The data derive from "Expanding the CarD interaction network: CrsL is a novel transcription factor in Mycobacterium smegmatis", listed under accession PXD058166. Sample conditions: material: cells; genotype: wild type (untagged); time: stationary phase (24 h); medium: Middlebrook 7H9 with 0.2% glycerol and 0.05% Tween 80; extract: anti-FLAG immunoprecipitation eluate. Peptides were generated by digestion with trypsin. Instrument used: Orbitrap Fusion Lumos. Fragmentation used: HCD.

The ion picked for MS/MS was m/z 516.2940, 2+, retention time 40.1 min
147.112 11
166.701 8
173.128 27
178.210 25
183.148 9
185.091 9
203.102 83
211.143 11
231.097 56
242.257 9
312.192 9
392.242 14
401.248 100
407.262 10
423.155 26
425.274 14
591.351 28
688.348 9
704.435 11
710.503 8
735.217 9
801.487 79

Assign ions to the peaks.
147.11 -> y_1 +K, 591.35 -> y_5, 704.44 -> y_6 +L, 801.49 -> y_7 +P, 401.25 -> y_7(2+), 231.10 -> b_2 +TE, 392.24 -> y_7-18(2+), 203.10 -> a_2, 183.15 -> int PL-28, 211.14 -> int PL, 312.19 -> int PLT, 425.27 -> int PLTL

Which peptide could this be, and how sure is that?
TEPLTLVMK (confident)

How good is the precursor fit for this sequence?
Computed m/z 516.2939, giving +0.2 ppm error.

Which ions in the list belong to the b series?
b2.

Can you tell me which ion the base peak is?
The identity of the m/z 401.248 peak is y_7(2+): the last 7 residues (PLTLVMK), charge 2+.